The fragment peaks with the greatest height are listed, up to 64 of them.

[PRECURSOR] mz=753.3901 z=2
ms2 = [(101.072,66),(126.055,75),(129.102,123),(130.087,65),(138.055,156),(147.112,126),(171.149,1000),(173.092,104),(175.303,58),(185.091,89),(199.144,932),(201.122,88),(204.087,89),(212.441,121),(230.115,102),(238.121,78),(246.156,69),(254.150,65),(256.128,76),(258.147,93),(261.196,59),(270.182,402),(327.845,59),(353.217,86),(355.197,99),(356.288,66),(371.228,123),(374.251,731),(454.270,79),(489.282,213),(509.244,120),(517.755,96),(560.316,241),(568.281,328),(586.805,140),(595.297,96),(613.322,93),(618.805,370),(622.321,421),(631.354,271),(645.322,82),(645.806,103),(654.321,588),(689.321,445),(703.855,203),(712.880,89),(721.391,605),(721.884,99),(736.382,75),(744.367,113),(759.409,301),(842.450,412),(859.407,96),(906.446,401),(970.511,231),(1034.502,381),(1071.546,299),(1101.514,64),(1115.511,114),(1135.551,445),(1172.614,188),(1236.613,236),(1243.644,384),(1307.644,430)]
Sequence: VVATTQM[Oxidation]QAADARK, high, 99%
Modified residues: oxidation on M7
Elemental formula: C61H108N20O22S
Mass error: -0.7 ppm
Share of listed intensity explained: 79%
Protein: Aminopeptidase N (Anpep, P97449)
Protein positions: 206-219
Organism: Mus musculus
Residues whose order the peaks leave open: A12-R13
Labelled peaks: Q immonium = 101.072, y1-H2O = 129.102, y1-NH3 = 130.087, y1 = 147.112, a2 = 171.149, int. AT = 173.092, b2 = 199.144, int. TQ = 230.115, b3 = 270.182, b4-H2O = 353.217, b4 = 371.228, y3 = 374.251, b5-H2O = 454.270, y4 = 489.282, y9-NH3^2+ = 509.244, y9^2+ = 517.755, y5 = 560.316, y10^2+ = 568.281, y11-CH4SO^2+ = 586.805, y11^2+ = 618.805, y12-CH4SO^2+ = 622.321, y6 = 631.354, y12-H2O^2+ = 645.322, y12-NH3^2+ = 645.806, y12^2+ = 654.321, y13^2+ = 703.855, p-CH4SO^2+ = 721.391, y7 = 759.409, y8-CH4SO = 842.450, y8 = 906.446, y9-CH4SO = 970.511, y9 = 1034.502, b11-NH3 = 1115.511, y10 = 1135.551, y11 = 1236.613, y12-CH4SO = 1243.644, y12 = 1307.644

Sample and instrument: The sample was obtained from Mus musculus. Conditions of this sample: genotype: wild type; material: kidney; extract: integral membrane fraction (carbonate-extracted); time: adult. Digestion of the proteins employed trypsin.